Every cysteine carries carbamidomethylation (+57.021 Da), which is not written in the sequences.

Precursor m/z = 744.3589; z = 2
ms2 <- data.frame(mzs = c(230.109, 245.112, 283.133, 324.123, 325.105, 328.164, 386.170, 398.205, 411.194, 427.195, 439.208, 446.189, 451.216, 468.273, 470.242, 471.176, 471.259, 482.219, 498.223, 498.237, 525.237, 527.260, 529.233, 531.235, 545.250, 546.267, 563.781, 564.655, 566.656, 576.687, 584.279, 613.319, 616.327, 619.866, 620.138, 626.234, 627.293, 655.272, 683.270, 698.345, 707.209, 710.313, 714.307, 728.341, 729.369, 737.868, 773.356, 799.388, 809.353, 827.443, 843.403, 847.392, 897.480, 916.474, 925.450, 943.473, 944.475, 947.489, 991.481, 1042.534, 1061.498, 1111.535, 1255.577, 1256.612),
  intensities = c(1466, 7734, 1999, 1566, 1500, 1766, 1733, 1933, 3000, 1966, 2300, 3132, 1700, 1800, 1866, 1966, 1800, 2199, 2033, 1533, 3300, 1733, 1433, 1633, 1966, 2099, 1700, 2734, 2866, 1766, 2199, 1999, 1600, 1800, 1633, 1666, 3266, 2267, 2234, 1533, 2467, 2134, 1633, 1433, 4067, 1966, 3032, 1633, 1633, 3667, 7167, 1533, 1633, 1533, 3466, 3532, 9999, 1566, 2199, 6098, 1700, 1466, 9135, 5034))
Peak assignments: y2 +PE at 245.112, y4 +SN at 446.189, y5 +V at 545.250, b4 at 427.195, b5 +A at 498.237, b7 +QF at 773.356, b9 +AV at 943.473, b10 +V at 1042.534, y6-NH3 at 627.293, y7-NH3 at 698.345, y12-NH3 at 1255.577, b9-H2O at 925.450, b11-H2O at 1111.535, int VSNP at 398.205
Assignment: TNPNAQFAVVSNPE - fair
Neutral mass: 1486.703 Da

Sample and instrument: The sample was taken from Caulobacter vibrioides NA1000. Recorded for this sample: strain: NA1000; medium: PYE. The proteins were cleaved with trypsin. The mass spectrometer was timsTOF Pro.